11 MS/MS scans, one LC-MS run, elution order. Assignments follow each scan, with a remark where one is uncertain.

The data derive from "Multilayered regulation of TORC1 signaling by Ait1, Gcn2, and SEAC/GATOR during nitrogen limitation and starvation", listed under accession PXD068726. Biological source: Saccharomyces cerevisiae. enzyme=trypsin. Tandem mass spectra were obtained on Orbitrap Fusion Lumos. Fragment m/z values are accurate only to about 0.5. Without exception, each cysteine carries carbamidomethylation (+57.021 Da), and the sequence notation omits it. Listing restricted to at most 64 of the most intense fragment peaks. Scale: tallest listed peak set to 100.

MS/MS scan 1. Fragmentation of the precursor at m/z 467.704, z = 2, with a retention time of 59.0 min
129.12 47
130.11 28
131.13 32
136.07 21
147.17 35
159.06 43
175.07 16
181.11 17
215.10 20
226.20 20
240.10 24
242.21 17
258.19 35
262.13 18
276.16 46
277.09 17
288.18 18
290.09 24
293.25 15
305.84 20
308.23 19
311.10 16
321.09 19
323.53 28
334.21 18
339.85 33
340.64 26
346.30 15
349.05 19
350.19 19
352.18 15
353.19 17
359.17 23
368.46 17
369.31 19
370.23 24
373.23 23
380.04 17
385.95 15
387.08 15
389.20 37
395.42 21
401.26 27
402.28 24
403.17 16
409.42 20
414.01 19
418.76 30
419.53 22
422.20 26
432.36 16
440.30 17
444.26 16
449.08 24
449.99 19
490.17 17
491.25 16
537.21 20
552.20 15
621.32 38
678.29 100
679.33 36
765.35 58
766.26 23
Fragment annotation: 129.12 y1-H2O | 131.13 a2 | 136.07 imm. Y | 147.17 y1 | 159.06 b2 | 276.16 y2 | 339.85 y6-H3PO4^2+ | 389.20 y3 | 418.76 p-H3PO4^2+ | 432.36 y7^2+ | 552.20 y4 | 621.32 y5-H3PO4 | 678.29 y6-H3PO4 | 679.33 y6-H3PO4 13C | 765.35 y7-H3PO4 | 766.26 y7-H3PO4 13C
Leading candidate: ASGS[+79.9663]YLEK
Estimated confidence: probable, 95%
Alternative assignments: AS[+79.9663]GSYLEK [outside chance, 5%]
The fragments leave the site open.
Monoisotopic mass: 933.3845 Da; Explained intensity: 39%

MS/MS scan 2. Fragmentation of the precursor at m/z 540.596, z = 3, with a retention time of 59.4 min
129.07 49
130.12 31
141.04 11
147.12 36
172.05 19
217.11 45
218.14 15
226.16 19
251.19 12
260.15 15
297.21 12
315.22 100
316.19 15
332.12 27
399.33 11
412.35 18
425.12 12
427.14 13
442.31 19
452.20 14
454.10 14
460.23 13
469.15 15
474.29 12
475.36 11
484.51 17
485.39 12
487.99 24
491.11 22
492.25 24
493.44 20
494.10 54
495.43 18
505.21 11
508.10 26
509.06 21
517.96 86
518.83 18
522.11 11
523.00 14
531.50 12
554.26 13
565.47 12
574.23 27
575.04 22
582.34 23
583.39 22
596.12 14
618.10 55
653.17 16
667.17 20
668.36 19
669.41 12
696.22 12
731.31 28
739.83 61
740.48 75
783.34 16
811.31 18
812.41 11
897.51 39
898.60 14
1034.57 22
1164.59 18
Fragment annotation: 129.07 y1-H2O | 141.04 b2-H3PO4 | 147.12 y1 | 297.21 y3-H2O | 315.22 y3 | 412.35 y11^3+ | 508.10 p-H3PO4^3+ | 517.96 y9^2+ | 574.23 y10^2+ | 618.10 y11^2+ | 653.17 b12-H3PO4^2+ or b11^2+ | 783.34 y7 | 897.51 y8 | 898.60 y8 13C | 1034.57 y9
Leading candidate: AS[+79.9663]FSLHNDKPQPAK
Estimated confidence: probable, 85%
Alternative assignments: ASFS[+79.9663]LHNDKPQPAK [outside chance, 10%]
The fragments leave the site open.
Monoisotopic mass: 1618.7505 Da; Explained intensity: 35%

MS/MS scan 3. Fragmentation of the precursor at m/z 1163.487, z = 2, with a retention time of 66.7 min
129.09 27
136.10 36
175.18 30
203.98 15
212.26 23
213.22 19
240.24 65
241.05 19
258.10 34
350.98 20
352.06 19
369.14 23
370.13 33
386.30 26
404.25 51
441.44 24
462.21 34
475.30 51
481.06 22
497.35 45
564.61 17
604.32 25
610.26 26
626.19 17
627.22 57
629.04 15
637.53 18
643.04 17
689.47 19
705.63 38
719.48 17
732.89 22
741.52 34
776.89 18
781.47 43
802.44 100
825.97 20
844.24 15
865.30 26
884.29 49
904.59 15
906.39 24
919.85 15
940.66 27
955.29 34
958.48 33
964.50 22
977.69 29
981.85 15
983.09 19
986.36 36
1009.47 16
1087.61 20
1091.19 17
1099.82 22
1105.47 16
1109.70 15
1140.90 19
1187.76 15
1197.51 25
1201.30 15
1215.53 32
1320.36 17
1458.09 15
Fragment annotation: 175.18 y1 | 240.24 b2-H2O | 258.10 b2 | 369.14 b3-H2O | 370.13 b3-NH3 | 386.30 y3-H2O | 404.25 y3 | 475.30 y4 | 497.35 b4-H2O | 604.32 y5 | 627.22 b5-NH3 | 802.44 y7 | 906.39 y15^2+ | 958.48 y9-H3PO4 | 1215.53 y11-H3PO4
Leading candidate: QEEQEQQIEQSS[+79.9663]PTEANDR
Estimated confidence: probable, 85%
Alternative assignments: QEEQEQQIEQS[+79.9663]SPTEANDR [outside chance, 15%]
The fragments leave the site open.
Monoisotopic mass: 2324.9394 Da; Explained intensity: 37%

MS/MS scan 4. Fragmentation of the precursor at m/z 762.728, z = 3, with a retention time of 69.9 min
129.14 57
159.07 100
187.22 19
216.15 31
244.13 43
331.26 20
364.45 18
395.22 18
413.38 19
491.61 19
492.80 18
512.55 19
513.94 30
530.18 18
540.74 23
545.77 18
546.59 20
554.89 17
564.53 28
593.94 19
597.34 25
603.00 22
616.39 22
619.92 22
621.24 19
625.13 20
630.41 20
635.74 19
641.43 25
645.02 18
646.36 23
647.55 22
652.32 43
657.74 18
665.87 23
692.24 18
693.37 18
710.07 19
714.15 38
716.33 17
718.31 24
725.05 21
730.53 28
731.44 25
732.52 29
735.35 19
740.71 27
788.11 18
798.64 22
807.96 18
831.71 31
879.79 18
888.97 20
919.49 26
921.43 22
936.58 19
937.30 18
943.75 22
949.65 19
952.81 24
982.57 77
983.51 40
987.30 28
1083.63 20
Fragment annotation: 129.14 y1-H2O | 159.07 b3^2+ | 216.15 b2 | 244.13 y2 | 331.26 y3 | 364.45 b7^2+ | 530.18 y5 | 597.34 b6-NH3 | 646.36 y12^2+ | 652.32 b13-H3PO4^2+ | 714.15 b20^3+ | 716.33 b14-H3PO4^2+ | 788.11 y15-H3PO4^2+ | 936.58 y18-H3PO4^2+ | 982.57 y9 | 983.51 y9 13C | 1083.63 y10
Leading candidate: SKTSPIIS[+79.9663]TAHTPQQVAQSPK
Estimated confidence: uncertain, 45%
Alternative assignments: SKTSPIIST[+79.9663]AHTPQQVAQSPK [outside chance, 25%]; SKTS[+79.9663]PIISTAHTPQQVAQSPK [outside chance, 15%]; SKTSPIISTAHT[+79.9663]PQQVAQSPK [outside chance, 10%]
The fragments leave the site open.

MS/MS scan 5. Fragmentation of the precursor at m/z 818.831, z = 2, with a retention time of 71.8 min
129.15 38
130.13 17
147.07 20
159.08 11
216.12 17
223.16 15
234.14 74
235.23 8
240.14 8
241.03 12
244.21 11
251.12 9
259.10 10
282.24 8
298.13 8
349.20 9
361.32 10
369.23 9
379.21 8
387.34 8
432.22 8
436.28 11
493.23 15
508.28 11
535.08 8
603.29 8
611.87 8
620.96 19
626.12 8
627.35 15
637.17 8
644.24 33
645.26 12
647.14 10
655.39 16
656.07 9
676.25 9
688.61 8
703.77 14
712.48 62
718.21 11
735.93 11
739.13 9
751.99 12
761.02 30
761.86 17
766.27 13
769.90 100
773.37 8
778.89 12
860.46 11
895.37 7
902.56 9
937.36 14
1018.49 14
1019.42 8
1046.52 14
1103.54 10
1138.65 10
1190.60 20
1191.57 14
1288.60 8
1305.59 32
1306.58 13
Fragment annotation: 129.15 y1-H2O | 147.07 y1 | 159.08 imm. W | 216.12 y2-H2O | 234.14 y2 | 349.20 y3 | 379.21 b3-H2O | 436.28 y4 | 493.23 y5 | 620.96 y12^2+ | 655.39 y13-H3PO4^2+ | 712.48 y14-H3PO4^2+ | 718.21 y7-H2O | 739.13 b6-H2O | 761.02 y14^2+ | 769.90 p-H3PO4^2+ | 860.46 b9-H3PO4 | 937.36 y10 | 1046.52 b10-H3PO4 | 1103.54 b11-H3PO4 | 1190.60 b12-H3PO4 | 1191.57 b12-H3PO4 13C | 1288.60 b12 | 1305.59 b13-H3PO4 | 1306.58 b13-H3PO4 13C
Leading candidate: DNS[+79.9663]FRGGSGWGSDSK
Estimated confidence: favoured, 70%
Alternative assignments: DNSFRGGS[+79.9663]GWGSDSK [outside chance, 25%]
The fragments leave the site open.

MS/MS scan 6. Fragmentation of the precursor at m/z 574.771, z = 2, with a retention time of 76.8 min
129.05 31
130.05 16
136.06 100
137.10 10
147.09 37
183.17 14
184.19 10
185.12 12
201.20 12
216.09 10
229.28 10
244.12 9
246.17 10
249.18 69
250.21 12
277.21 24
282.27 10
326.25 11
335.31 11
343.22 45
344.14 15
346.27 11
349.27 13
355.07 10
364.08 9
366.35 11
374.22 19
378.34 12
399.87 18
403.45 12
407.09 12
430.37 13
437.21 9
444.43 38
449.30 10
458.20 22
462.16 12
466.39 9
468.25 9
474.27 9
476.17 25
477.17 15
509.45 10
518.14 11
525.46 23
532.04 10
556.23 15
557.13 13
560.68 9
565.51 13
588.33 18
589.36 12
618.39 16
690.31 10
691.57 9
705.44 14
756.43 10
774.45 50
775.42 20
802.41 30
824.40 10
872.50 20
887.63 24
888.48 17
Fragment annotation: 129.05 y1-H2O | 147.09 y1 | 229.28 y2-NH3 | 246.17 y2 | 249.18 a2 | 277.21 b2 | 326.25 y3-NH3 | 343.22 y3 | 346.27 b3-H3PO4 | 444.43 y4 | 618.39 y6 or b5 | 705.44 y7 or b6 | 774.45 y8-H3PO4 | 775.42 y8-H3PO4 13C | 872.50 y8 | 887.63 y9-H3PO4 | 888.48 y9-H3PO4 13C
Leading candidate: YLS[+79.9663]SSSTPVK
Estimated confidence: uncertain, 60%
Alternative assignments: YLSS[+79.9663]SSTPVK [outside chance, 35%]
The fragments leave the site open.

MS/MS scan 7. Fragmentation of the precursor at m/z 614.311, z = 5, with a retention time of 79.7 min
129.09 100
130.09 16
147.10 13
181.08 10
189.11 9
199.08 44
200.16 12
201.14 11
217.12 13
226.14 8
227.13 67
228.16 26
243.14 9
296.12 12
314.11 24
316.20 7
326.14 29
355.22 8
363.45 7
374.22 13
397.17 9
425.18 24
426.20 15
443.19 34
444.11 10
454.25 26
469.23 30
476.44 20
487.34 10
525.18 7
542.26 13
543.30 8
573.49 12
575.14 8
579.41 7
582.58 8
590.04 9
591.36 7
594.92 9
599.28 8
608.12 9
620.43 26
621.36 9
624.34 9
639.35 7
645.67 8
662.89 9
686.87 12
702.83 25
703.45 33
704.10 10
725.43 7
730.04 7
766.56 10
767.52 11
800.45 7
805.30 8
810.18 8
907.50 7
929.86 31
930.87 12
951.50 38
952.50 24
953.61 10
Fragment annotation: 129.09 y1-H2O | 147.10 y1 | 227.13 b2-H3PO4 | 243.14 y2-NH3 | 314.11 b3-H3PO4 | 363.45 y6^2+ | 374.22 y3 | 443.19 b4-H3PO4 | 444.11 b4-H3PO4 13C | 476.44 y8^2+ | 487.34 y4 | 542.26 b5-H3PO4 | 590.04 y10^2+ | 594.92 p-H3PO4^5+ | 624.34 y5 | 662.89 y17^3+ | 702.83 y12^2+ | 725.43 y6 | 929.86 y16^2+ | 951.50 y8 | 952.50 y8 13C
Leading candidate: [+42.0106]-S[+79.9663]DSEVNQEAKPEVKPEVKPETHINLK
Estimated confidence: favoured, 70%
Alternative assignments: [+42.0106]-SDS[+79.9663]EVNQEAKPEVKPEVKPETHINLK [outside chance, 30%]
The fragments leave the site open.

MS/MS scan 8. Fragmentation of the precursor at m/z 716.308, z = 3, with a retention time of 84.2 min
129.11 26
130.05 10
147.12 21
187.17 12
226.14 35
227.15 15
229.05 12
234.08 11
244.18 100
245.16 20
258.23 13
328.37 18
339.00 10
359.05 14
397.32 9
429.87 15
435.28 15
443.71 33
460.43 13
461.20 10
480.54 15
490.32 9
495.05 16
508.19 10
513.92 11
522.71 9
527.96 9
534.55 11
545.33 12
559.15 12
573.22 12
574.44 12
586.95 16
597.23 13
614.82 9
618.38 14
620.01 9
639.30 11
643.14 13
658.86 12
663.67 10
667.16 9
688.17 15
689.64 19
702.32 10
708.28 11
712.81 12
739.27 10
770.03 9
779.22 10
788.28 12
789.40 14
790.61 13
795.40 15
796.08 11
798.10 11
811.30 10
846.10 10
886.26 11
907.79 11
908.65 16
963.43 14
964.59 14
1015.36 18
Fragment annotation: 129.11 y1-H2O | 147.12 y1 | 226.14 y2-H2O or b2-H2O | 244.18 y2 | 359.05 b3 or y3 | 435.28 b7^2+ | 443.71 b8-H3PO4^2+ | 508.19 b9-H3PO4^2+ or b4-H2O | 573.22 y5 | 639.30 b5 | 688.17 y6 | 789.40 y7 | 795.40 b15-H3PO4^2+ | 811.30 y15^2+ | 846.10 b16-H3PO4^2+ or y16-H3PO4^2+ | 963.43 y9 | 1015.36 b9-H3PO4
Leading candidate: KDDS[+79.9663]ITEDEASSTDLTDPK
Estimated confidence: uncertain, 55%
Alternative assignments: KDDSIT[+79.9663]EDEASSTDLTDPK [uncertain, 40%]
The fragments leave the site open.

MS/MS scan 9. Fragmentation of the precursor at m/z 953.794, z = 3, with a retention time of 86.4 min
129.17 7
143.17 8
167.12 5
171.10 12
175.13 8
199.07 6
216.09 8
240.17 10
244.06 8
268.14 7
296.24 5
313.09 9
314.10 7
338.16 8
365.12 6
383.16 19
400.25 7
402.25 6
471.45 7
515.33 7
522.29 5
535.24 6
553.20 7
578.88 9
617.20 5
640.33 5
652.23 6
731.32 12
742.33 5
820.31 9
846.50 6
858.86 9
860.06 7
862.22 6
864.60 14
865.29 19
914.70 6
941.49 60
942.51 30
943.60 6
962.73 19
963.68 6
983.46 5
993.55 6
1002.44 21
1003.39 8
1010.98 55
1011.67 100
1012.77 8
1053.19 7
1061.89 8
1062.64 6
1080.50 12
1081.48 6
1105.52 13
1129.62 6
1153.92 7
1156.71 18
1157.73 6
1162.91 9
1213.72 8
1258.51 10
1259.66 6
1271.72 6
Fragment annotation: 143.17 a2 | 171.10 b2 | 175.13 y1 | 240.17 b3-H3PO4 | 338.16 b3 | 402.25 y3 | 471.45 y8^2+ | 515.33 y4 | 553.20 b6-H3PO4 | 578.88 y10^2+ | 731.32 y6 | 820.31 b23^3+ or y14^2+ | 941.49 y8 | 942.51 y8 13C | 962.73 y17^2+ | 1010.98 y18^2+ | 1105.52 y20^2+ | 1156.71 y10 | 1157.73 y10 13C | 1162.91 y21^2+ | 1271.72 y11
Leading candidate: AVS[+79.9663]PTDSTPPSTHTEDSKPISEINLR
Estimated confidence: probable, 95%
Monoisotopic mass: 2858.3335 Da; Explained intensity: 43%

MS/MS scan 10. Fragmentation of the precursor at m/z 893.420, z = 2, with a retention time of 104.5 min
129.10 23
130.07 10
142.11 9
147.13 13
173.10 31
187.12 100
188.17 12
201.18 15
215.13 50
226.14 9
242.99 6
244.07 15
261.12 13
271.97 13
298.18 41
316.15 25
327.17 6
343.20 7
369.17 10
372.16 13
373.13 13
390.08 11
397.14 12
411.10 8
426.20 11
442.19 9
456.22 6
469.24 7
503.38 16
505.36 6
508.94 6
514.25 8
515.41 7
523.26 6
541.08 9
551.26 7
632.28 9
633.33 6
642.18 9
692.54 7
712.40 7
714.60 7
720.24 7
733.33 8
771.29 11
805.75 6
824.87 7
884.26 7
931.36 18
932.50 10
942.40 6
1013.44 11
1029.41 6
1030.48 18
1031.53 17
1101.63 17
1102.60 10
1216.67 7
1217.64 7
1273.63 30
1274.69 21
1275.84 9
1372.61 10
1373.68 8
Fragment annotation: 129.10 y1-H2O | 147.13 y1 | 187.12 a2 | 215.13 b2 | 244.07 y2-NH3 | 261.12 y2 | 298.18 b3-H2O | 316.15 b3 | 372.16 y3-H2O | 390.08 y3 | 397.14 b4-H2O | 503.38 y4 | 551.26 y10-H3PO4^2+ | 632.28 y5 | 733.33 y6 | 931.36 y8-H3PO4 | 932.50 y8-H3PO4 13C | 1029.41 y8 | 1030.48 y9-H3PO4 | 1101.63 y10-H3PO4 | 1102.60 y10-H3PO4 13C | 1216.67 y11-H3PO4 | 1217.64 y11-H3PO4 13C | 1273.63 y12-H3PO4 | 1274.69 y12-H3PO4 13C | 1372.61 y13-H3PO4 | 1373.68 y13-H3PO4 13C
Leading candidate: TITVGDAVS[+79.9663]ETELENK
Estimated confidence: favoured, 80%
Alternative assignments: TITVGDAVSET[+79.9663]ELENK [outside chance, 15%]
The fragments leave the site open.

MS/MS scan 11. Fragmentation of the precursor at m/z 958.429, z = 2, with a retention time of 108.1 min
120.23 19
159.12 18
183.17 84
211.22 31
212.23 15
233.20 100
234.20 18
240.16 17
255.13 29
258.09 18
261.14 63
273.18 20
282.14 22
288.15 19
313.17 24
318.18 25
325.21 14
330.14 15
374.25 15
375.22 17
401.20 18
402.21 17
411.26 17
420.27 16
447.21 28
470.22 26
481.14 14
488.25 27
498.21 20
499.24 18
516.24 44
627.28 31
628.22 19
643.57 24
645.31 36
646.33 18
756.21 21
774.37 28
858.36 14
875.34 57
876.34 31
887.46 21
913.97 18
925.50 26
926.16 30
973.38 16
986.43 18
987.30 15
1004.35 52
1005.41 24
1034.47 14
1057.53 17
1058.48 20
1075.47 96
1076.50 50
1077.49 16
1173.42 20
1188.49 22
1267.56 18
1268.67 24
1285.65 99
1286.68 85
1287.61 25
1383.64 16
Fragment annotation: 120.23 imm. F | 233.20 a2 | 258.09 y2-H2O | 261.14 b2 | 318.18 b3 | 401.20 b4-H2O | 447.21 y4 | 516.24 y5-H3PO4 or b5-NH3 | 643.57 y12-H3PO4^2+ or y11^2+ | 645.31 y6-H3PO4 | 646.33 y6-H3PO4 13C | 774.37 y7-H3PO4 | 875.34 y8-H3PO4 | 876.34 y8-H3PO4 13C | 925.50 b9-H2O | 973.38 y8 | 1004.35 y9-H3PO4 | 1005.41 y9-H3PO4 13C | 1075.47 y10-H3PO4 | 1076.50 y10-H3PO4 13C | 1173.42 y10 | 1188.49 y11-H3PO4 | 1285.65 y12-H3PO4 | 1383.64 y12
Leading candidate: LFGTNPIAETEES[+79.9663]GNEK
Estimated confidence: secure, 98%
Monoisotopic mass: 1914.8248 Da; Explained intensity: 50%